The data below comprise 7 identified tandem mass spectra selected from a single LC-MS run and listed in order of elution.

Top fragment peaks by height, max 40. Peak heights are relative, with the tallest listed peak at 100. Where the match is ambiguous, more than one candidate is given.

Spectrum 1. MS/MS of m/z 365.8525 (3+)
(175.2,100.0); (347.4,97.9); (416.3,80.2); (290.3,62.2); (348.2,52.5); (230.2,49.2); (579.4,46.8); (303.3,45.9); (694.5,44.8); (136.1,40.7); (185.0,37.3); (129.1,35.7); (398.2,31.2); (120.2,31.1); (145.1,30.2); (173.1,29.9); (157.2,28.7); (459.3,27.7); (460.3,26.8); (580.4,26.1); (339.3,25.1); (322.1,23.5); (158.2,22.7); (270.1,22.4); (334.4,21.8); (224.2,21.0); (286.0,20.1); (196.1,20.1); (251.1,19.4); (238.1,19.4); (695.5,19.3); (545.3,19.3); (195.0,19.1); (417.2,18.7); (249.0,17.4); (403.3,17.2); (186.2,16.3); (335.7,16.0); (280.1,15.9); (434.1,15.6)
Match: DNATDYIKR
ID confidence: 0.99
Assignments: Y immonium (136.1), y1-H2O (157.2), y1 (175.2), b2 (230.2), y4^2 (290.3), y2 (303.3), y6^2 (398.2), y3 (416.3), y3 iso1 (417.2), y7^2 (434.1), y4 (579.4), y5 (694.5), y5 iso1 (695.5)

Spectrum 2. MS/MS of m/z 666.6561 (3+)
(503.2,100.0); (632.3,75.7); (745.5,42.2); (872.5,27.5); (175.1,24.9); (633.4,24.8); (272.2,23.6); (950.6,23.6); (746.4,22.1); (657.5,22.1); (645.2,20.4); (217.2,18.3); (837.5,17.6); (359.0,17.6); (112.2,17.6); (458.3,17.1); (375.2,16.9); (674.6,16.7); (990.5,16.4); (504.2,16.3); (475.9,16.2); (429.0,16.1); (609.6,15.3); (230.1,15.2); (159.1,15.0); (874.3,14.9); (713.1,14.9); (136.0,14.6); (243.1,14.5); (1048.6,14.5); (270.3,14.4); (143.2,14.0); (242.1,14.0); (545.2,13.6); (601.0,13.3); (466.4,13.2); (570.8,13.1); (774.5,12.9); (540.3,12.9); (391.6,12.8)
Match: GAIAGSHENLSSELEGAAER
ID confidence: 0.90
Assignments: y1 (175.1), b3 (242.1), y3 (375.2), b10^2 (475.9), y5 (503.2), y5 iso1 (504.2), y6 (632.3), y6 iso1 (633.4), y7 (745.5), y7 iso1 (746.4), b9 (837.5), y8 (874.3), b10 (950.6), y10 (1048.6)

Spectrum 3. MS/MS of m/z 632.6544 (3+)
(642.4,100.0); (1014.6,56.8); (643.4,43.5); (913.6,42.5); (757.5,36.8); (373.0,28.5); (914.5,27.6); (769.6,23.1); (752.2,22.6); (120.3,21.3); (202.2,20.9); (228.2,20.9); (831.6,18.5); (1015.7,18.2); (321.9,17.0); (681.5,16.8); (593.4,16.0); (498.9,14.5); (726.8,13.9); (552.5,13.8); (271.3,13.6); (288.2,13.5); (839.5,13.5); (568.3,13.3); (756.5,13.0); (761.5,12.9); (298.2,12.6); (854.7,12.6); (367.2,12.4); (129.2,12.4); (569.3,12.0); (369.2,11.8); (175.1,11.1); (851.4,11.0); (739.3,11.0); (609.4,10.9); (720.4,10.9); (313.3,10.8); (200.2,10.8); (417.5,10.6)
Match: NSPEAAQAITGVDPQEIR
ID confidence: 0.99
Assignments: y1 (175.1), b2 (202.2), a3 or y2-NH3 (271.3), y2 (288.2), y5^2 (321.9), y9-H2O^2 (498.9), y5 (642.4), y5 iso1 (643.4), y6 (757.5), y8 (913.6), y8 iso1 (914.5), y9 (1014.6), y9 iso1 (1015.7)

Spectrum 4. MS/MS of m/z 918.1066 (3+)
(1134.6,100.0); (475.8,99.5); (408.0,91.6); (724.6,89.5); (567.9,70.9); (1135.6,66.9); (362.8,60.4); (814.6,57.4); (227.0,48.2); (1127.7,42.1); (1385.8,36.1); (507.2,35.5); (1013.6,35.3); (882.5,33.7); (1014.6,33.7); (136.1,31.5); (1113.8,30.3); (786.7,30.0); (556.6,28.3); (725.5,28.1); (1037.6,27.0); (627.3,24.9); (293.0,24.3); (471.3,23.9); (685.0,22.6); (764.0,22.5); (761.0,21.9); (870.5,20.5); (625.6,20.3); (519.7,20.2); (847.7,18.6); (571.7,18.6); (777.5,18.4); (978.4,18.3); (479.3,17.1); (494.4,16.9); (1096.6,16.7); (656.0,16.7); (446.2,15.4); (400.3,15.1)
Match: VHAYGGPEAMVYEDVPSPEPGPGQIR
ID confidence: 0.90
Assignments: Y immonium (136.1), b6^2 (293.0), y7^2 (362.8), b4 (471.3), y9^2 (475.8), b10^2 (507.2), y10^2 (519.7), b11^2 (556.6), y11^2 (567.9), y6 (627.3), y7 (724.6), y7 iso1 (725.5), y16^2 (870.5), b9 (882.5), b10 (1013.6), y10 (1037.6), y11 (1134.6), y11 iso1 (1135.6)

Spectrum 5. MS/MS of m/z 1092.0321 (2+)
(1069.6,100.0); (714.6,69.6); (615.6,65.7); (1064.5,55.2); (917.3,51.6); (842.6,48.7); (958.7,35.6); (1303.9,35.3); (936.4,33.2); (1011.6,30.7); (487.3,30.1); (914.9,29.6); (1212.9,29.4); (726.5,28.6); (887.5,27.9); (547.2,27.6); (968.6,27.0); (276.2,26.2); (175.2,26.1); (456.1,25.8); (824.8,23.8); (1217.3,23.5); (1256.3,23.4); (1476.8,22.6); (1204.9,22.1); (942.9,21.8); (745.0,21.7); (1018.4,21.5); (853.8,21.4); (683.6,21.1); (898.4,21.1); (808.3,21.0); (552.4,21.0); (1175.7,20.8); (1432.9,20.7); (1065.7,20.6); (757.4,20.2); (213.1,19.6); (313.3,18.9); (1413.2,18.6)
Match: LAQDC[Carbamidomethyl]YEAYNIQVAGLAQR
ID confidence: 0.99
Assignments: y1 (175.2), b3 (313.3), y4 (487.3), y6 (615.6), y7 (714.6), y8 (842.6), y16^2 (936.4), y10 (1069.6), y12 (1303.9), y13 (1432.9)

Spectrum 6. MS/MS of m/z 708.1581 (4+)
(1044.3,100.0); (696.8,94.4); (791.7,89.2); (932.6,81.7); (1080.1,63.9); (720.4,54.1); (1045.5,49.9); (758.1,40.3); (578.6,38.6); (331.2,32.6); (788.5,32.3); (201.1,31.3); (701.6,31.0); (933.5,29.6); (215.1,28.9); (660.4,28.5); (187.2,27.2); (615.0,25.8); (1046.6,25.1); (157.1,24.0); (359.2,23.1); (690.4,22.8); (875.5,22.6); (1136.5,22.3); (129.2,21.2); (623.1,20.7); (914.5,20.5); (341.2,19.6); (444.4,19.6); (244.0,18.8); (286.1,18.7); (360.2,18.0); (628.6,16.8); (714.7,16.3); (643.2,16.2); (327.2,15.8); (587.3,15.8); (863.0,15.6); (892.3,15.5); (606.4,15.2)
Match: VGSTLTIAPYVVKDKVIIGSSGAELGVR
ID confidence: 0.99
Assignments: a2 (129.2), b2 (157.1), b3 (244.0), b4-H2O (327.2), y3 (331.2), y4 (444.4), y20^3 (696.8), y7 (701.6), y21^3 (720.4), y22^3 (758.1), y8 (788.5), y23^3 (791.7), y25^3 (863.0), y9 (875.5), y26^3 (892.3), y10-H2O or y18^2 (914.5), y10 (932.6), y10 iso1 (933.5), y20^2 (1044.3), y22^2 (1136.5)

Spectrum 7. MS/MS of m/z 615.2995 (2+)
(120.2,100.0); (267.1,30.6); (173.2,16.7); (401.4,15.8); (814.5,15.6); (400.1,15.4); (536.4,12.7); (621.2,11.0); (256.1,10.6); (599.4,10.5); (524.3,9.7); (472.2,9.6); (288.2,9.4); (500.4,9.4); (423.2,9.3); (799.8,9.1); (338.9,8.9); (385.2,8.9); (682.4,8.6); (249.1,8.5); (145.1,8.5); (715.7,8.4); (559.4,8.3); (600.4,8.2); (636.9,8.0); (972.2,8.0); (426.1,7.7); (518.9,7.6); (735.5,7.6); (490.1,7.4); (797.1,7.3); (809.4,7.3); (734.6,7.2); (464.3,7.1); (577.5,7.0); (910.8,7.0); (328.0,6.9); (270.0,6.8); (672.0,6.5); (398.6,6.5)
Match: TATESSVSSLFT
ID confidence: 0.90
Assignments: a2 (145.1), b2 (173.2), y2-H2O (249.1), b3-H2O (256.1), y2 (267.1), b4-H2O (385.2), b5-H2O (472.2), b5 (490.1), y5-H2O (536.4), b6-H2O (559.4), b6 (577.5), a8 (735.5), y8-H2O (809.4)

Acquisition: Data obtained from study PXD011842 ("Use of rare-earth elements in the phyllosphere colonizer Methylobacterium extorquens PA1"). Material from Methylorubrum extorquens PA1 was analysed. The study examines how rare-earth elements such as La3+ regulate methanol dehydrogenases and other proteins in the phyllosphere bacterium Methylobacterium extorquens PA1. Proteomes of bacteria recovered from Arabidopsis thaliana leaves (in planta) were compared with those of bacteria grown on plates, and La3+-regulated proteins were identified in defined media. The sample: strain: PA1; material: bacterial cells. Protein cleavage by trypsin. Note that the data were acquired on Orbitrap Fusion with HCD fragmentation. MS2 resolution: low (0.5 m/z tolerance).